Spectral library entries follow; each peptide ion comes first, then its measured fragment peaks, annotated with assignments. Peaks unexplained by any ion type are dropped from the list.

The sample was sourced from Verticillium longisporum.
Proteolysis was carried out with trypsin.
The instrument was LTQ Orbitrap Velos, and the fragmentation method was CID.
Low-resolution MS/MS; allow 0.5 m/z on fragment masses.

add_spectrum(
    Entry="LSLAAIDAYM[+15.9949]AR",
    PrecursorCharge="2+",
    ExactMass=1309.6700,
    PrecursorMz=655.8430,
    ms2=[(393.2, 18, "y3"), (438.3, 13, "b5-H2O"), (456.2, 19, "b5"), (551.3, 21, "b6-H2O"), (556.1, 50, "y4"), (569.2, 20, "b6"), (627.4, 42, "y5"), (646.7, 18, "precursor-H2O^2"), (684.6, 12, "b7"), (742.3, 100, "y6"), (755.3, 9, "b8"), (855.4, 73, "y7"), (918.5, 12, "b9"), (926.4, 42, "y8"), (997.5, 17, "y9")]
)
Confidence: very strong, 99%